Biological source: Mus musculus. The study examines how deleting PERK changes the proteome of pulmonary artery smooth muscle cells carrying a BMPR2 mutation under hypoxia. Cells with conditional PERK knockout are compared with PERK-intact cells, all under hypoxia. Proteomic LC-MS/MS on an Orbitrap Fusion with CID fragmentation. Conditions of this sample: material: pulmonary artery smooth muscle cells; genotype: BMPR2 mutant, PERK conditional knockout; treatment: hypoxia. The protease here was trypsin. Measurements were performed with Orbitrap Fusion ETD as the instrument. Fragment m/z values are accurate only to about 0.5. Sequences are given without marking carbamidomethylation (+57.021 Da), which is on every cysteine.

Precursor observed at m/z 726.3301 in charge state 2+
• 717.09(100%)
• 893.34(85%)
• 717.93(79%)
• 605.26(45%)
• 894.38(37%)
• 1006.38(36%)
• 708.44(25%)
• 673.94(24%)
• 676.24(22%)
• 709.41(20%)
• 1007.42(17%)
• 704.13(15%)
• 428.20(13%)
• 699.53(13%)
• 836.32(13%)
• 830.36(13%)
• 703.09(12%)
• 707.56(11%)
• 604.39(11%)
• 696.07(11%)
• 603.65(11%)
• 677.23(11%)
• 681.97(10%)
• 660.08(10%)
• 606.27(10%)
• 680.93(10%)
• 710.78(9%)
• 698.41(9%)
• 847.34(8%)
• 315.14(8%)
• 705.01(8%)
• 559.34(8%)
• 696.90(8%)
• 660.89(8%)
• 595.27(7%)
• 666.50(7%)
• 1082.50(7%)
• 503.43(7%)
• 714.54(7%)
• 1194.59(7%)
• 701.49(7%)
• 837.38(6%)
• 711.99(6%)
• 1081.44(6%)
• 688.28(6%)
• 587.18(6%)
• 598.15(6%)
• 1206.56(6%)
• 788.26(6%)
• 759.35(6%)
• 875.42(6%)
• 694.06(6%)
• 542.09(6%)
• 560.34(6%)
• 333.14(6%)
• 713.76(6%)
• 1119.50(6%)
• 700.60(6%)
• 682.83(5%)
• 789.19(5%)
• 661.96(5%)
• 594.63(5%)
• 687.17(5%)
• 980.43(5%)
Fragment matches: 333.14 y3 +SAR, 503.43 y5 +GL, 847.34 y8 +CPS, 605.26 b4, 1006.38 b8, 1119.50 b9 +L, 1206.56 b10 +S, 315.14 y3-H2O, 428.20 y4-H2O, 830.36 y8-NH3, 587.18 b4-H2O, 717.09 parent-H2O^2+, 606.27 b4 M+1, 1007.42 b8 M+1
Putative peptide: M(ox)WRDCPSGLSAR, probability 0.95
Mods: oxidation on M1
Molecular formula: C59H94N20O19S2
Calculated mass: 1450.6446 Da
Precursor mass error: +0.8 ppm
Share of listed intensity explained: 31%
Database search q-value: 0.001
Source protein: Ciliated left-right organizer metallopeptidase (Cirop, A0A286YEC0)
Residues: 253-264
Taxon: Mus musculus
Residues the ladder does not order: M1-D4, C5-S7, A11-R12